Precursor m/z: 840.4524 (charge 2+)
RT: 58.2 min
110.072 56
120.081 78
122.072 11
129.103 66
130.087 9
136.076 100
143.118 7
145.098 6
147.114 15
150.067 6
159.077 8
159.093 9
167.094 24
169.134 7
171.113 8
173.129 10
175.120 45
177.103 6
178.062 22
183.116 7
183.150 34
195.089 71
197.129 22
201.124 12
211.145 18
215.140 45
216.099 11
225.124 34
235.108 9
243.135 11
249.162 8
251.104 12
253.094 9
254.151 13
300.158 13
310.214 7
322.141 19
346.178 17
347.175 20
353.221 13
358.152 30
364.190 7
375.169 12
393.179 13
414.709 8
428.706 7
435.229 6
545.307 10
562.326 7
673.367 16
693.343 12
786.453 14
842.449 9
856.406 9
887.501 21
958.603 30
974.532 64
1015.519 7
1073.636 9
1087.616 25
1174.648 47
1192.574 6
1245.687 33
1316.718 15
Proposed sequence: ISYAASLSTLQAAVER
P(correct): 0.99
Modifications: none | Chemical formula: C73H122N20O25 | Theoretical neutral mass: 1678.8890 Da | Matched intensity: 37% | Bonds covered: 11 of 15 | Measured neutral mass: 1678.890 Da
Ions assigned: 136.076 imm. Y, 173.129 a2, 175.120 y1, 183.116 b2-H2O, 201.124 b2, 300.158 int. AVE, 322.141 int. SYA, 346.178 b3-H2O, 364.190 b3, 393.179 int. SYAA, 435.229 b4, 545.307 y5, 673.367 y6, 786.453 y7, 887.501 y8, 974.532 y9, 1087.616 y10, 1174.648 y11, 1245.687 y12, 1316.718 y13

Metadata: Peptides were generated by digestion with trypsin. Fragment ions were generated by HCD.